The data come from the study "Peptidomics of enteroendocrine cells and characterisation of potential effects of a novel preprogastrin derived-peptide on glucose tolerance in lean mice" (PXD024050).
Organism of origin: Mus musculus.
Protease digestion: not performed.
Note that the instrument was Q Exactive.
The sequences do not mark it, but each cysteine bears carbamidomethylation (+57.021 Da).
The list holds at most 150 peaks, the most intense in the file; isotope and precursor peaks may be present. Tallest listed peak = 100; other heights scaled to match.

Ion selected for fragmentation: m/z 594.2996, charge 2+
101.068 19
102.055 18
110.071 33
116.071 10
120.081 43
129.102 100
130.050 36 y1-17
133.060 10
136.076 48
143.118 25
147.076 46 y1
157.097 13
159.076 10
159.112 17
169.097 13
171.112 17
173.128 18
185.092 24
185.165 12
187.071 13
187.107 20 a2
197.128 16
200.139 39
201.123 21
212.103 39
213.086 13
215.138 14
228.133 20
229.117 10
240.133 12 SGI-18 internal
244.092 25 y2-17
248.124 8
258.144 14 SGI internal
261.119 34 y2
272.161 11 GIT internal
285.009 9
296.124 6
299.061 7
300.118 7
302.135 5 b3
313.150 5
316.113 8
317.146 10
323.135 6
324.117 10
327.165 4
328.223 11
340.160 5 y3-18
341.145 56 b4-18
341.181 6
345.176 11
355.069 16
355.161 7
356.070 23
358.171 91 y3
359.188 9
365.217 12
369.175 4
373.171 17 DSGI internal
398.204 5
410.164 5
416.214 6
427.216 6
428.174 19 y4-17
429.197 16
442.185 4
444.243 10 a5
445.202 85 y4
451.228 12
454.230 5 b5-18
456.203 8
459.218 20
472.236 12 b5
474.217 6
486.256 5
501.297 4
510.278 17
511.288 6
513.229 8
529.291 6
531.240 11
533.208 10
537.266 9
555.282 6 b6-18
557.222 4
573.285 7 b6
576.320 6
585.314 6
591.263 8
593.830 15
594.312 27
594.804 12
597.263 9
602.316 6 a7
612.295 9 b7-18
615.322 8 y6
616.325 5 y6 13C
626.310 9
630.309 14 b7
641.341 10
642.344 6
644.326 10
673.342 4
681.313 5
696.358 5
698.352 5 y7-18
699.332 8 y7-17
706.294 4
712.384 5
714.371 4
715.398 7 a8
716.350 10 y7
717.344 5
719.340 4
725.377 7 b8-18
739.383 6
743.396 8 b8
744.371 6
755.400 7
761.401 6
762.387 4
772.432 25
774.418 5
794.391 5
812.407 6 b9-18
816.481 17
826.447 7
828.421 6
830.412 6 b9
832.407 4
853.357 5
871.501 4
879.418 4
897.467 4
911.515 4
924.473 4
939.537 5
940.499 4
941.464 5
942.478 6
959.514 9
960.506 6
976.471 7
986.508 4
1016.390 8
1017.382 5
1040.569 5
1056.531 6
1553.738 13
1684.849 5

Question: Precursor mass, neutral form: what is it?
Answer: Subtract 1.00728 from the m/z and multiply the result by 2: 1186.585 Da.

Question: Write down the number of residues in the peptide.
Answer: Residues: 12.

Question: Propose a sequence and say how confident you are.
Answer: VDSGITGISPNQ (near certain)

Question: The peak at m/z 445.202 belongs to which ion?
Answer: The ion y4 accounts for m/z 445.202: the last 4 residues (SPNQ), charge 1+.

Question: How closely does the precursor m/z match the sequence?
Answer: From the calculated m/z, 594.2988, an error of +1.4 ppm follows.

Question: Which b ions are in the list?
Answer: b3, b5, b6, b7, b8 and b9.